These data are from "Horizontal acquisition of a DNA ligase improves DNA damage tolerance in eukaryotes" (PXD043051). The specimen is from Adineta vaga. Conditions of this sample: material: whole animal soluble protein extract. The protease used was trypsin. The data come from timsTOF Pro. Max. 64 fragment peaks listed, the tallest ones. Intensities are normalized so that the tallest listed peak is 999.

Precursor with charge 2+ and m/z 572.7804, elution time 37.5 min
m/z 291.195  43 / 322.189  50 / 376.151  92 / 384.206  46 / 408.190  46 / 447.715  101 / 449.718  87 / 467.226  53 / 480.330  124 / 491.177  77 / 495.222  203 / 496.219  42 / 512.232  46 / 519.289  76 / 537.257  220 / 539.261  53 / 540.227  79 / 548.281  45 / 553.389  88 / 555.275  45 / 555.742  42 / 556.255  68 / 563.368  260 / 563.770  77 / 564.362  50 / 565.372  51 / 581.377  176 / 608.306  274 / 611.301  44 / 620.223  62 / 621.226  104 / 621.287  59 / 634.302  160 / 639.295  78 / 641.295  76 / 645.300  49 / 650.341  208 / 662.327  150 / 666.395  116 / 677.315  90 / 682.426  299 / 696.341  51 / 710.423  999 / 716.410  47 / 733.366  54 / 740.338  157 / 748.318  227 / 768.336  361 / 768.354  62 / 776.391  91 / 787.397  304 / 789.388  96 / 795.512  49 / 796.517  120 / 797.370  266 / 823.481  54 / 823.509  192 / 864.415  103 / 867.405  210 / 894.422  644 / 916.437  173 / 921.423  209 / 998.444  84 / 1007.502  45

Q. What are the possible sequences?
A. DLEHIC(cam)VMK (firm)

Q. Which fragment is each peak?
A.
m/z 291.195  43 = ? / 322.189  50 = ? / 376.151  92 = ? / 384.206  46 = ? / 408.190  46 = ? / 447.715  101 = ? / 449.718  87 = y7-H2O++ / 467.226  53 = a4 / 480.330  124 = ? / 491.177  77 = ? / 495.222  203 = b4 / 496.219  42 = ? / 512.232  46 = ? / 519.289  76 = ? / 537.257  220 = y4 / 539.261  53 = ? / 540.227  79 = EHIC(cam) internal / 548.281  45 = ? / 553.389  88 = ? / 555.275  45 = ? / 555.742  42 = ? / 556.255  68 = ? / 563.368  260 = ? / 563.770  77 = p-H2O++ / 564.362  50 = ? / 565.372  51 = ? / 581.377  176 = ? / 608.306  274 = b5 / 611.301  44 = ? / 620.223  62 = ? / 621.226  104 = ? / 621.287  59 = ? / 634.302  160 = ? / 639.295  78 = ? / 641.295  76 = ? / 645.300  49 = ? / 650.341  208 = y5 / 662.327  150 = ? / 666.395  116 = ? / 677.315  90 = ? / 682.426  299 = ? / 696.341  51 = ? / 710.423  999 = ? / 716.410  47 = ? / 733.366  54 = ? / 740.338  157 = a6 / 748.318  227 = ? / 768.336  361 = b6 / 768.354  62 = ? / 776.391  91 = ? / 787.397  304 = y6 / 789.388  96 = ? / 795.512  49 = ? / 796.517  120 = ? / 797.370  266 = ? / 823.481  54 = ? / 823.509  192 = ? / 864.415  103 = ? / 867.405  210 = b7 / 894.422  644 = ? / 916.437  173 = y7 / 921.423  209 = ? / 998.444  84 = b8 / 1007.502  45 = ?